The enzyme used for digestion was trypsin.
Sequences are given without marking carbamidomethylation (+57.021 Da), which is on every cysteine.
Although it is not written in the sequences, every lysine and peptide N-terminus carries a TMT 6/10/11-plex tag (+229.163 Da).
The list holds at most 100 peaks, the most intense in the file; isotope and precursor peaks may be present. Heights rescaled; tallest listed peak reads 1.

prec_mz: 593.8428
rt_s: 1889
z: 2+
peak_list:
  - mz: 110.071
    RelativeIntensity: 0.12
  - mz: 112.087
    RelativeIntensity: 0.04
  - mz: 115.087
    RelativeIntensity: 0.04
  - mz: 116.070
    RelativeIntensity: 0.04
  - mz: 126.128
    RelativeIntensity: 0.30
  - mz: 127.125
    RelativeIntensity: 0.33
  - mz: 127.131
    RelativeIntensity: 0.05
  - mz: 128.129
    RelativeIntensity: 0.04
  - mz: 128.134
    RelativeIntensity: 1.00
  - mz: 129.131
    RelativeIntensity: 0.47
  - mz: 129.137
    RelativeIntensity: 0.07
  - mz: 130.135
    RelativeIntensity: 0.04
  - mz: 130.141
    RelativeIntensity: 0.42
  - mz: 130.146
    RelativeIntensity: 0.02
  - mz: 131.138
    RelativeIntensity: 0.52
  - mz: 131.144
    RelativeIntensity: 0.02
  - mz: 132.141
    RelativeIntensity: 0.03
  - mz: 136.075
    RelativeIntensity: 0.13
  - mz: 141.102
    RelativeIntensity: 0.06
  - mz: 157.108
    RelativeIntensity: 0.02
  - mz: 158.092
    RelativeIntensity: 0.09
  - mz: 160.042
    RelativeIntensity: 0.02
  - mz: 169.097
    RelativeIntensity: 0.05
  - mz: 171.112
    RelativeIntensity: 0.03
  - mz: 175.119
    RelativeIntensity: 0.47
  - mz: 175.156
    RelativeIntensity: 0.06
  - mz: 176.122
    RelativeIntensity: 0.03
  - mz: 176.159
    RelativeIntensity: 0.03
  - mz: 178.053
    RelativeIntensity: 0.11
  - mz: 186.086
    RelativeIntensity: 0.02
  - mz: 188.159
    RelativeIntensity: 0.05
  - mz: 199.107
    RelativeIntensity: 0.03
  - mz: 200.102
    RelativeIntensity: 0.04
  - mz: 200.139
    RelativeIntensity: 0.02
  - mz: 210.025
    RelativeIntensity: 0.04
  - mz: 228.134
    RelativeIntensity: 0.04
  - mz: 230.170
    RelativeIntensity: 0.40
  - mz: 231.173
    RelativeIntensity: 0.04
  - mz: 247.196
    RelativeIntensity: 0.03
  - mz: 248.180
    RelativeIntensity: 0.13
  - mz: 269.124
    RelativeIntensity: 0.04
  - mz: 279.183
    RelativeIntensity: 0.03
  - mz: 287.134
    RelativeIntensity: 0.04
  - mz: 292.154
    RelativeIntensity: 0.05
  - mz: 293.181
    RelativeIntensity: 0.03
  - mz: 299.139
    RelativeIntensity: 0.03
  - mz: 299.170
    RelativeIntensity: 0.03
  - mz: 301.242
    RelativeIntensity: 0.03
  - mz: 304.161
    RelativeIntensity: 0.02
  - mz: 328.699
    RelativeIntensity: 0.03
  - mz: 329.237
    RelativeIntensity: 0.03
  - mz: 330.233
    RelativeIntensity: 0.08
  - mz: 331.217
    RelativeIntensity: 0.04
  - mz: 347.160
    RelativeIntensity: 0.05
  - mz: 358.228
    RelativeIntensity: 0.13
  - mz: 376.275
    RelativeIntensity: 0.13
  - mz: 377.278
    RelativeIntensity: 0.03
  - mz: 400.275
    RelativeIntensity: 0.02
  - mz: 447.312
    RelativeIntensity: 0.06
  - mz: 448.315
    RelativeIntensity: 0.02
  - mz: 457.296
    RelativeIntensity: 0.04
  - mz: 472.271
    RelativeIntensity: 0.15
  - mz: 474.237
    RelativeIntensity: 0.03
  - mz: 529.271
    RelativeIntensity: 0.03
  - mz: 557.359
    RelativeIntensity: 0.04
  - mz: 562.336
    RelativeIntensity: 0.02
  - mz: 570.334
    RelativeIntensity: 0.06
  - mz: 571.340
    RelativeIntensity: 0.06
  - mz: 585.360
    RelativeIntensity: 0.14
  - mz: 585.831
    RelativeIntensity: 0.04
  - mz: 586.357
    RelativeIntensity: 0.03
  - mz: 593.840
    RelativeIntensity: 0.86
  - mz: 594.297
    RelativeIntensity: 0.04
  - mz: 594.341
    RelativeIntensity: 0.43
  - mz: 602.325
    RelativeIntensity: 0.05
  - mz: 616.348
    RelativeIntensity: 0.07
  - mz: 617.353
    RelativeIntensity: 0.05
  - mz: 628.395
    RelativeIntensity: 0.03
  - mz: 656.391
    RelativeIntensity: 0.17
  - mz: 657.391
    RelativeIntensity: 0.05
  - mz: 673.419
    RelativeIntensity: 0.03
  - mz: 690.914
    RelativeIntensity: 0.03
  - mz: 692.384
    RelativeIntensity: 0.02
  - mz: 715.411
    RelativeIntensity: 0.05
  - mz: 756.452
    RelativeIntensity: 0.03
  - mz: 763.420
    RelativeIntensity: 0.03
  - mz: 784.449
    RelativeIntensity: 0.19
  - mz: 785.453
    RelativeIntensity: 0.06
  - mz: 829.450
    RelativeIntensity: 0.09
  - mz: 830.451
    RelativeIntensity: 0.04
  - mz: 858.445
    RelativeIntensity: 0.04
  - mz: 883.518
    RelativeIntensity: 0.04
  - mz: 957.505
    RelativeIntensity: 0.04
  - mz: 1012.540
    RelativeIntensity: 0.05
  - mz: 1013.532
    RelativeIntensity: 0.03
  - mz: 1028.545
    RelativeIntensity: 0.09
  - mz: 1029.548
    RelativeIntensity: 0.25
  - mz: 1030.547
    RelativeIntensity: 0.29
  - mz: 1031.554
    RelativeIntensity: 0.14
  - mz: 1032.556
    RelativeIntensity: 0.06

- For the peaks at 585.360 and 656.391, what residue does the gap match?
  A difference of 71.031 is observed; it matches alanine (A), residue mass 71.037.

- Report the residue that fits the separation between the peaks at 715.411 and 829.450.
  Difference 114.039, in line with asparagine (N) (residue mass 114.043).

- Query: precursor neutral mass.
  Multiplying (m/z − 1.00728) by 2 gives a neutral mass of 1185.671 Da.

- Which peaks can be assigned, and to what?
  175.12 y(1) +R, 304.16 y(2) +E, 602.33 y(5) +AQV, 715.41 y(6) +L, 829.45 y(7) +N, 358.23 b(1) +Q, 472.27 b(2) +N, 585.36 b(3) +L, 656.39 b(4) +A, 784.45 b(5) +Q, 883.52 b(6) +V, 157.11 y(1)-H2O, 158.09 y(1)-NH3, 287.13 y(2)-NH3, 330.23 a(1), 557.36 a(3), 628.40 a(4), 756.45 a(5), 593.84 p++, 299.17 internal NLA, 112.09 imm(R-NH3), 230.17 intact tag, 126.13 reporter, 127.13 reporter, 127.13 reporter, 128.13 reporter, 128.13 reporter, 129.13 reporter, 129.14 reporter, 130.14 reporter, 130.14 reporter, 130.15 reporter, 131.14 reporter, 131.14 reporter, 132.14 reporter M+1, 176.12 y(1) M+1, 231.17 intact tag M+1, 594.34 p++ M+1, 657.39 b(4) M+1, 785.45 b(5) M+1, 830.45 y(7) M+1

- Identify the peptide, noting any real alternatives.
  QNLAQVER (secure, 99%)

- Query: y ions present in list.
  y1, y2, y5, y6 and y7.

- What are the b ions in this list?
  b1, b2, b3, b4, b5 and b6.

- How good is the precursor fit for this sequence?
  Referenced to the computed m/z of 593.8407, the error is +3.5 ppm.